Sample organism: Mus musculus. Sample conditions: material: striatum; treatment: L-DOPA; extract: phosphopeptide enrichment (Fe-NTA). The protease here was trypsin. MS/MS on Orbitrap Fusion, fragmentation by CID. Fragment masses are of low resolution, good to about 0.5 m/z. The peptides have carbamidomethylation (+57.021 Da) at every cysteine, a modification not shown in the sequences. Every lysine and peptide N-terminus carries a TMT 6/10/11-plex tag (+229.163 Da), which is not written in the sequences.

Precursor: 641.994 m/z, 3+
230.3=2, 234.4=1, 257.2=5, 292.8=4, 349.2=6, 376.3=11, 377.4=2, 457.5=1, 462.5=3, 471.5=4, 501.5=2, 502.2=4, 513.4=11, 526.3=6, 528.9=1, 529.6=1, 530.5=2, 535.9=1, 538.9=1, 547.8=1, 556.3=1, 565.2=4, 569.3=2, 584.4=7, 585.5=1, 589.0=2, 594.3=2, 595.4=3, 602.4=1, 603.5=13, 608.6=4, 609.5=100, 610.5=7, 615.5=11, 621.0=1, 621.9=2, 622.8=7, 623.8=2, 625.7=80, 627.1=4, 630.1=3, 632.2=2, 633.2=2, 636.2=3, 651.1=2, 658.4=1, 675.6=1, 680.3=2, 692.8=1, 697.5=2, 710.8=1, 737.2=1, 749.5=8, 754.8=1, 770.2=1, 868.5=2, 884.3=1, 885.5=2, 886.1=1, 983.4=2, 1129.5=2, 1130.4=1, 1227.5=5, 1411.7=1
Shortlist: {"INS(ph)LMDEDIAHK": 0.99}
Mods: phosphorylation on S3 | Chemical formula: C74[13C]8H137N18[15N]2O28PS | Share of listed intensity explained: 49% | Bond coverage: 6 of 11 | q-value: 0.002 | Source protein: Glutamate receptor ionotropic, delta-1 (Grid1, Q61627) | Observed mass: 1922.960 Da | Order not fixed by the main ion series: I1-S3, L4-D6, E7-D8
Peaks accounted for:
230.3=2 (n/a), 234.4=1 (n/a), 257.2=5 (y2^2+), 292.8=4 (y3^2+), 349.2=6 (y4^2+), 376.3=11 (y1), 377.4=2 (y1 M+1), 457.5=1 (n/a), 462.5=3 (y6-H2O^2+), 471.5=4 (y6^2+), 501.5=2 (n/a), 502.2=4 (n/a), 513.4=11 (y2), 526.3=6 (b3-H3PO4), 528.9=1 (n/a), 529.6=1 (n/a), 530.5=2 (n/a), 535.9=1 (n/a), 538.9=1 (n/a), 547.8=1 (n/a), 556.3=1 (n/a), 565.2=4 (b8-H3PO4^2+), 569.3=2 (n/a), 584.4=7 (y3), 585.5=1 (y3 M+1), 589.0=2 (n/a), 594.3=2 (n/a), 595.4=3 (n/a), 602.4=1 (n/a), 603.5=13 (n/a), 608.6=4 (n/a), 609.5=100 (parent-H3PO4^3+), 610.5=7 (n/a), 615.5=11 (n/a), 621.0=1 (n/a), 621.9=2 (n/a), 622.8=7 (n/a), 623.8=2 (n/a), 625.7=80 (n/a), 627.1=4 (n/a), 630.1=3 (n/a), 632.2=2 (n/a), 633.2=2 (n/a), 636.2=3 (parent-H2O^3+), 651.1=2 (y9^2+), 658.4=1 (n/a), 675.6=1 (n/a), 680.3=2 (n/a), 692.8=1 (n/a), 697.5=2 (n/a), 710.8=1 (n/a), 737.2=1 (n/a), 749.5=8 (n/a), 754.8=1 (n/a), 770.2=1 (n/a), 868.5=2 (n/a), 884.3=1 (n/a), 885.5=2 (b6-H3PO4), 886.1=1 (n/a), 983.4=2 (b6), 1129.5=2 (b8-H3PO4), 1130.4=1 (b8-H3PO4 M+1), 1227.5=5 (b8), 1411.7=1 (n/a)